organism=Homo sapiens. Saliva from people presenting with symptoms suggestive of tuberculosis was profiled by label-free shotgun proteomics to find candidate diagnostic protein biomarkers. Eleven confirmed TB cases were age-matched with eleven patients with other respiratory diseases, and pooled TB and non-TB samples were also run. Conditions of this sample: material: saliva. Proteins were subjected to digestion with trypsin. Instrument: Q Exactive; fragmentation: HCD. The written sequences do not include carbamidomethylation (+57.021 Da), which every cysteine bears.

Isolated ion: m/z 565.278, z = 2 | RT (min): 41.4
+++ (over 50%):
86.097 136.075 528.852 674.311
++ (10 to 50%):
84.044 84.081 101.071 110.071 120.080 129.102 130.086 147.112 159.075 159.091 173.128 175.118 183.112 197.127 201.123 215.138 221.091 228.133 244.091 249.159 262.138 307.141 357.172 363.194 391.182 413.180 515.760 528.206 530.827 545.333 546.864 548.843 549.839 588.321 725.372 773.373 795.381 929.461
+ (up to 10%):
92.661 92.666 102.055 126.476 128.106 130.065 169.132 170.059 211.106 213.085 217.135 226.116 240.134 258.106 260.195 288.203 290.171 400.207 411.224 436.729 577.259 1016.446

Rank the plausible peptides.
INEVPWEDK (confident, 99%)

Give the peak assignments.
86.097 [imm. L/I]; 674.311 [y5+]; 129.102 [y1-H2O+]; 147.112 [y1+]; 84.081 [imm. K-NH3]; 228.133 [b2+]; 84.044 [imm. E-H2O]; 130.086 [y1-NH3+]; 159.091 [imm. W]; 357.172 [b3+]; 773.373 [y6+]; 391.182 [y3+]; 413.180 [internal-PWE]; 262.138 [y2+]; 528.206 [internal-PWED]; 102.055 [imm. E]; 577.259 [y4+]; 211.106 [b2-NH3+]

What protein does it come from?
Cystatin-D (CST5, P28325), residues 123 to 131.